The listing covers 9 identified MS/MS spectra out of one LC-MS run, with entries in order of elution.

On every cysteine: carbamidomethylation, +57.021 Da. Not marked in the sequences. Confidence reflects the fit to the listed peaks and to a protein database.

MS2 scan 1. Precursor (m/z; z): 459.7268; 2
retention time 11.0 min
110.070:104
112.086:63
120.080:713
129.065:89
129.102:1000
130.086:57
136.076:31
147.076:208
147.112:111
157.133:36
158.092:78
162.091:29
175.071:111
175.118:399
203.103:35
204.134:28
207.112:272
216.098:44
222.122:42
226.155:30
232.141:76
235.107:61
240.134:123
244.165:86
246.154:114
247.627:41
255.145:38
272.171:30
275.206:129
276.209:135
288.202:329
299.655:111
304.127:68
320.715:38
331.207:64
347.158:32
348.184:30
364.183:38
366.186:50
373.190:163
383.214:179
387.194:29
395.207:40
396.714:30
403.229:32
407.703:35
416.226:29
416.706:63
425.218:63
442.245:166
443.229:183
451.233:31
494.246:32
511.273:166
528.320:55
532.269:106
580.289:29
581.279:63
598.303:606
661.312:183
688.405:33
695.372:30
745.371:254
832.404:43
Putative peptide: EKEELDR
Chance of being right: 85%
Mods: none
Mass error: -6.9 ppm
Matched peaks: Imm-R-NH3 at 112.086; y1-NH3 at 158.092; y1 at 175.118; b2-H2O at 240.134; y6^2 at 395.207; y3 at 403.229; y4 at 532.269; y5 at 661.312

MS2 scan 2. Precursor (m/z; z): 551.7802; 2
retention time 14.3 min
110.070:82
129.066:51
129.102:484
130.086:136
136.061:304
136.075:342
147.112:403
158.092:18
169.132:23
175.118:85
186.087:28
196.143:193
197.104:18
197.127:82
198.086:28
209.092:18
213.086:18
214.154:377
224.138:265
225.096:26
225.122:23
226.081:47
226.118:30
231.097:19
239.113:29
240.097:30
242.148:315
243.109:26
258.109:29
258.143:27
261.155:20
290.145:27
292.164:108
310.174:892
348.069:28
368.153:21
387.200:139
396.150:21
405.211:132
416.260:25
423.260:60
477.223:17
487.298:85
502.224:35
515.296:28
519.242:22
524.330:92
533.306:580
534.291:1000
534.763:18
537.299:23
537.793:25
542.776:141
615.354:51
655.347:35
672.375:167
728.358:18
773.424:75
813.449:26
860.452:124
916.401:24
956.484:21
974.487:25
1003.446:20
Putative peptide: QNSTGQAQIR
Chance of being right: 90%
Mods: none
Mass error: -6.2 ppm
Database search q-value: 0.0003
Matched peaks: y1-NH3 at 158.092; y1 at 175.118; b2-H2O at 225.096; b2-NH3 at 226.081; b2 at 243.109; y3 at 416.260; y4 at 487.298; prec-H2O^2 at 542.776; y5 at 615.354; y6-NH3 at 655.347; y6 at 672.375; y7 at 773.424; y8 at 860.452; y9-H2O at 956.484; y9 at 974.487

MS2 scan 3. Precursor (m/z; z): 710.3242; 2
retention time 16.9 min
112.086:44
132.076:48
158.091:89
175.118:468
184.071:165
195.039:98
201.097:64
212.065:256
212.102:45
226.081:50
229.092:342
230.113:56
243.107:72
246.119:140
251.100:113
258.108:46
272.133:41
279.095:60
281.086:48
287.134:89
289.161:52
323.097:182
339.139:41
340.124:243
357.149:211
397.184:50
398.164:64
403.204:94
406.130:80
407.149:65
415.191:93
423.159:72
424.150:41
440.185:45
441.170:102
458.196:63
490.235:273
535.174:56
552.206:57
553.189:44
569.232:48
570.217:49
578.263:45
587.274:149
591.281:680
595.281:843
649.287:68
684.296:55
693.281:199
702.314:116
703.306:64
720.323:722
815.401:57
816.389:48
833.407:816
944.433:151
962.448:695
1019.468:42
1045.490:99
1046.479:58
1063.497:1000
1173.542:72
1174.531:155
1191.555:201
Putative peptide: NNQTELETSNNR
Chance of being right: 99%
Mods: none
Mass error: -3.3 ppm
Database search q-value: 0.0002
Matched peaks: Imm-R-NH3 at 112.086; y1-NH3 at 158.091; y1 at 175.118; a2 at 201.097; b2-NH3 at 212.065; QT-H2O internal at 212.102; b2 at 229.092; QT internal at 230.113; NQ internal at 243.107; y2-NH3 at 272.133; y2 at 289.161; b3-H2O at 339.139; b3-NH3 at 340.124; b3 at 357.149; y3 at 403.204; b4-H2O at 440.185; b4-NH3 at 441.170; b4 at 458.196; y4 at 490.235; b5-H2O at 569.232; b5-NH3 at 570.217; y10-H2O^2 at 587.274; y5 at 591.281; y6-H2O at 702.314; y6 at 720.323; y7-H2O at 815.401; y7 at 833.407; y8-H2O at 944.433; y8 at 962.448; y9-H2O at 1045.490; y9-NH3 at 1046.479; y9 at 1063.497; y10-H2O at 1173.542; y10-NH3 at 1174.531; y10 at 1191.555

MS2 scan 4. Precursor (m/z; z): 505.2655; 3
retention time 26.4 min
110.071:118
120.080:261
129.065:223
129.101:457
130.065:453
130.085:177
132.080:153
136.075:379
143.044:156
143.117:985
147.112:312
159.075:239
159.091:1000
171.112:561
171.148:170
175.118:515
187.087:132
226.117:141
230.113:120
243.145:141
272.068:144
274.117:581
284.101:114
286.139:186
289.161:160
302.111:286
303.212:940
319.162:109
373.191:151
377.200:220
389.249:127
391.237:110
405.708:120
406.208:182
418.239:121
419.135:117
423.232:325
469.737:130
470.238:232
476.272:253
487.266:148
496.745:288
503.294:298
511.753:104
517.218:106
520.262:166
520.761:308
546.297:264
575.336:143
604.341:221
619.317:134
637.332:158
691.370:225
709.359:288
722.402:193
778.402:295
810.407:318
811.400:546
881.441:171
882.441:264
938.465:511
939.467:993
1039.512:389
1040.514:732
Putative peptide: SPTHLTVSSTNTLR
Chance of being right: 90%
Mods: none
Mass error: -9.9 ppm
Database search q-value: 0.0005
Matched peaks: Imm-H at 110.071; y1 at 175.118; y4-H2O^2 at 243.145; b3 at 286.139; y3 at 389.249; y4 at 503.294; y5 at 604.341; b6-H2O at 619.317; b6 at 637.332; y6 at 691.370; y7 at 778.402
Probably mixed in: VADWTGATYQDKR/3 at m/z 504.25, with b2 at 171.112; y2 at 303.212; y3 at 418.239; y4 at 546.297; y5 at 709.359; y6 at 810.407; y7 at 881.441; y8 at 938.465; y9 at 1039.512

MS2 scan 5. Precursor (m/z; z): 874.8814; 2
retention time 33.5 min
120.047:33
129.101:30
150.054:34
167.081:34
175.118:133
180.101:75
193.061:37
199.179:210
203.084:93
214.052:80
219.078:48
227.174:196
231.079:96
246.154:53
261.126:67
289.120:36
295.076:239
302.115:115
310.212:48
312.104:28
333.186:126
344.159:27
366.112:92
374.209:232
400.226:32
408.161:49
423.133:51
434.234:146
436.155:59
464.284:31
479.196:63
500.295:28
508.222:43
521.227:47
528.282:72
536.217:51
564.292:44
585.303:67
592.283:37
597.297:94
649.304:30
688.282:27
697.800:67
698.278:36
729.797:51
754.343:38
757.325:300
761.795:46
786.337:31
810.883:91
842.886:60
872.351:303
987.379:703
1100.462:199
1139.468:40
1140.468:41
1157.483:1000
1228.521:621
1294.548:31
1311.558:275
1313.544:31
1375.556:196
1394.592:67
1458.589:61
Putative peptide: LLM[Oxidation]M[Oxidation]AGIDDCYTSAR
Chance of being right: 99%
Mods: oxidation on M3 and oxidation on M4
Mass error: -5.5 ppm
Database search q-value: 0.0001
Matched peaks: y1 at 175.118; a2 at 199.179; M[Oxidation]A internal at 219.078; b2 at 227.174; y2 at 246.154; LM[Oxidation] internal at 261.126; M[Oxidation]M[Oxidation] internal at 295.076; b3-CH4SO at 310.212; y3 at 333.186; M[Oxidation]M[Oxidation]A internal at 366.112; b3 at 374.209; LM[Oxidation]M[Oxidation] internal at 408.161; M[Oxidation]M[Oxidation]AG internal at 423.133; y4 at 434.234; LM[Oxidation]M[Oxidation]A internal at 479.196; b5-CH4SO at 528.282; b6-CH4SO at 585.303; b5 at 592.283; y5 at 597.297; b6 at 649.304; y12^2 at 688.282; y13-CH4SO^2 at 729.797; y6 at 757.325; y13^2 at 761.795; prec-CH4SO^2 at 842.886; y7 at 872.351; y8 at 987.379; y9 at 1100.462; y10-H2O at 1139.468; y10-NH3 at 1140.468; y10 at 1157.483; y11 at 1228.521; y12-CH4SO at 1311.558; y12 at 1375.556; y13-CH4SO at 1458.589

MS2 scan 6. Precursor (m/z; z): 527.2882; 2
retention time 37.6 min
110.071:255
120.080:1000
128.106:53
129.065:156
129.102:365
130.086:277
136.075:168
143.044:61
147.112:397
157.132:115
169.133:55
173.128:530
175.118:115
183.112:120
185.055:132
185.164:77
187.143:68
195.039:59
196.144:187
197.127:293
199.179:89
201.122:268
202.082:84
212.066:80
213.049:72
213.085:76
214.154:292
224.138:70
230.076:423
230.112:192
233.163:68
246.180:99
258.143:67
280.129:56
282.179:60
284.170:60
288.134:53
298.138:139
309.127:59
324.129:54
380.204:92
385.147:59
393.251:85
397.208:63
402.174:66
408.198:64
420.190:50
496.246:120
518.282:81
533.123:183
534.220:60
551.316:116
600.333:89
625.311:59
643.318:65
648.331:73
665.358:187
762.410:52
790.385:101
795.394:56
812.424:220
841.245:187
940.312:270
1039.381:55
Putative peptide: QIFNGTFVK
Chance of being right: 99%
Mods: none
Mass error: -3.4 ppm
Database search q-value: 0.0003
Matched peaks: Imm-F at 120.080; y1-H2O at 129.102; y1-NH3 at 130.086; y1 at 147.112; a2 at 214.154; b2-H2O at 224.138; y2 at 246.180; y3 at 393.251; prec-H2O^2 at 518.282; y5 at 551.316; b6-H2O at 643.318; y6-NH3 at 648.331; y6 at 665.358; b7-H2O at 790.385; y7-NH3 at 795.394; y7 at 812.424

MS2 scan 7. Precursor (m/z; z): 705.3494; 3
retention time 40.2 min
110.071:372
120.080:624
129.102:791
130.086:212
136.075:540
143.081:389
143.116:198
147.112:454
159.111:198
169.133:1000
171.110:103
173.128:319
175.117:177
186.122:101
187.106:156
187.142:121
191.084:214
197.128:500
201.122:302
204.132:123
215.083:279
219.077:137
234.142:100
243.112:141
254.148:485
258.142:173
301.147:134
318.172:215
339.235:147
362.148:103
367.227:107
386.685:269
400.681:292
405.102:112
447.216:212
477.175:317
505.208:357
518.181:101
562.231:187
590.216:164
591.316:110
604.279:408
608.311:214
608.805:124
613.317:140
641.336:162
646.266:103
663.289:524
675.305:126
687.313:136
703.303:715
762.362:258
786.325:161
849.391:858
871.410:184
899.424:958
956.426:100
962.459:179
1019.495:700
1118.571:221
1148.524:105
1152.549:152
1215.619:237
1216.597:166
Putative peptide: GKDCEIPVPVGISVTDENGK
Chance of being right: 99%
Mods: only the fixed ones
Mass error: -4.6 ppm
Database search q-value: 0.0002
Matched peaks: y1-H2O at 129.102; y1-NH3 at 130.086; y1 at 147.112; b2 at 186.122; y2-NH3 at 187.106; y2 at 204.132; PVG internal at 254.148; GIS internal at 258.142; b3 at 301.147; y3 at 318.172; b7^2 at 400.681; DCE internal at 405.102; y4 at 447.216; b5 at 590.216; y12^2 at 608.311; y6-NH3 at 646.266; y6 at 663.289; a6 at 675.305; b6 at 703.303; y7 at 762.362; y8 at 849.391; b8 at 899.424; y10 at 1019.495; y11 at 1118.571; y12 at 1215.619

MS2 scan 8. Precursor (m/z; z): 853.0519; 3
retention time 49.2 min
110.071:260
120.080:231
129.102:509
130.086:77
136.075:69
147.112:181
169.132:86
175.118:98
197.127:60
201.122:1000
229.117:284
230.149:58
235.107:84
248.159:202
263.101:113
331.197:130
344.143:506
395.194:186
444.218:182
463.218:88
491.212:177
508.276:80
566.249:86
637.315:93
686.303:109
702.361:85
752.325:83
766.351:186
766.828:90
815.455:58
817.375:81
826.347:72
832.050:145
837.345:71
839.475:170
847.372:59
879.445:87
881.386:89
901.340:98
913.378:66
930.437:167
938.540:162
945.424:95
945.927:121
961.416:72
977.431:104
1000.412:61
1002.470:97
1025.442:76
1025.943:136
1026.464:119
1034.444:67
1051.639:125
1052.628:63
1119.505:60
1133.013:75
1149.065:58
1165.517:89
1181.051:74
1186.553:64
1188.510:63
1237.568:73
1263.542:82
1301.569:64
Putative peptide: DIDFLKEEEHDCFLEEIM[Oxidation]TK
Chance of being right: 99%
Mods: oxidation on M18
Mass error: -2.4 ppm
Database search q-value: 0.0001
Matched peaks: Imm-H at 110.071; Imm-F at 120.080; y1-H2O at 129.102; y1-NH3 at 130.086; y1 at 147.112; a2 at 201.122; b2 at 229.117; y2-H2O at 230.149; DF-CO internal at 235.107; y2 at 248.159; DF internal at 263.101; y3-CH4SO at 331.197; b3 at 344.143; y3 at 395.194; a4 at 463.218; b4 at 491.212; y4 at 508.276; y5 at 637.315; b11^2 at 686.303; y6-CH4SO at 702.361; prec-NH3^3 at 847.372; y7 at 879.445; y14-CH4SO^2 at 881.386; y14^2 at 913.378; y15-CH4SO^2 at 945.424; y15-CH4SO^2 M+1 at 945.927; y15^2 at 977.431; b16^2 at 1025.442; b16^2 M+1 at 1025.943; b9 at 1119.505; y9 at 1186.553; y10-CH4SO at 1237.568; y10 at 1301.569

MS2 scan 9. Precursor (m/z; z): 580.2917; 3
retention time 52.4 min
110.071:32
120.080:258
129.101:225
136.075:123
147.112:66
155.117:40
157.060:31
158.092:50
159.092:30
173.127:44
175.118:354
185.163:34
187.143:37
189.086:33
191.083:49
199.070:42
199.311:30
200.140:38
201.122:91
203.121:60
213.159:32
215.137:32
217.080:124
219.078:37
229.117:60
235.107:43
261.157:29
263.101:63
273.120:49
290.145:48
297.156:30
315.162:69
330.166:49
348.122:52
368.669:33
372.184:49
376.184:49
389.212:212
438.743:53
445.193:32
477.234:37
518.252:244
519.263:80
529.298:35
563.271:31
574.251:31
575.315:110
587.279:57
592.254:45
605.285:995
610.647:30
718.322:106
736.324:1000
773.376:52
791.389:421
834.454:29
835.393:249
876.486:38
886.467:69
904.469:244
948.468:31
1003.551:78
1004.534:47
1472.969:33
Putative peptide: AKDFLTDLVMSEVDR
Chance of being right: 98%
Mods: none
Mass error: -4.3 ppm
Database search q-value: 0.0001
Matched peaks: Imm-F at 120.080; y1-NH3 at 158.092; y1 at 175.118; LV-CO internal at 185.163; LT-CO internal at 187.143; TD-CO internal at 189.086; MS-CO internal at 191.083; TD-H2O internal at 199.070; b2 at 200.140; DL-CO internal at 201.122; LV internal at 213.159; LT internal at 215.137; TD internal at 217.080; MS internal at 219.078; DL internal at 229.117; DF-CO internal at 235.107; FL internal at 261.157; DF internal at 263.101; y2-NH3 at 273.120; y2 at 290.145; b3-H2O at 297.156; b3 at 315.162; LTD internal at 330.166; MSE internal at 348.122; y6^2 at 368.669; y3-NH3 at 372.184; DFL internal at 376.184; y3 at 389.212; DFLT internal at 477.234; y4 at 518.252; b5 at 575.315; y5-H2O at 587.279; y5 at 605.285; y6-H2O at 718.322; y6 at 736.324; b7-H2O at 773.376; b7 at 791.389; y7 at 835.393; b8-H2O at 886.467; b8 at 904.469; y8 at 948.468; b9 at 1003.551

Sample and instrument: Material from Homo sapiens was analysed. The sample: strain: A549; material: cell lysate immunoprecipitate; genotype: FGFR3 overexpression; extract: anti-FLAG immunoprecipitation. The enzyme used for digestion was trypsin. Setup: Orbitrap Exploris 480, HCD.